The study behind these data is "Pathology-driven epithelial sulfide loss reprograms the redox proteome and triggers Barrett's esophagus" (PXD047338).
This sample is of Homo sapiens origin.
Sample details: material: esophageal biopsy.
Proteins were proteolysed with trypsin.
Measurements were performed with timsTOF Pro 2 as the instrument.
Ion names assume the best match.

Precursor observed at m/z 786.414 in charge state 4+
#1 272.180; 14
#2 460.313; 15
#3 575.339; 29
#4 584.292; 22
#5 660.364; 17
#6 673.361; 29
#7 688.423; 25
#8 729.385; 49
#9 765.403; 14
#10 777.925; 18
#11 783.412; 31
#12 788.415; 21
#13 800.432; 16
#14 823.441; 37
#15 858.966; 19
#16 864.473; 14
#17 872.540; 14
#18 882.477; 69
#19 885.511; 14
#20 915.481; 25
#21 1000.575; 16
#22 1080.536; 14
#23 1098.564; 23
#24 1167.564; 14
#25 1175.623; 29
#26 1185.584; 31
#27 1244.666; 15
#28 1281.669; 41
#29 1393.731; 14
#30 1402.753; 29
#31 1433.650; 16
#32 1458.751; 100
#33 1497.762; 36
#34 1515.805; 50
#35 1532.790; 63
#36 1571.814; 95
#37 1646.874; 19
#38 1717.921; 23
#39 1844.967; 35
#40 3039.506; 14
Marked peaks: 584.292 b11-H2O 2+ | 660.364 y6 | 765.403 b7-H2O | 783.412 b7 | 823.441 y15 2+ | 858.966 y16 2+ | 864.473 b8-H2O | 882.477 b8 | 885.511 y8 | 1080.536 b10-H2O | 1098.564 b10 | 1167.564 b11-H2O | 1185.584 b11 | 1458.751 y13-NH3 | 1497.762 b14 | 1532.790 y14 | 1571.814 precursor 2+ | 1844.967 y17
Potential peptides: {"LFNHLSAVSESIQALGW[Oxidation]VAM[Oxidation]APKPGPYVK": "35%"}
Precursor neutral mass: 3141.627 Da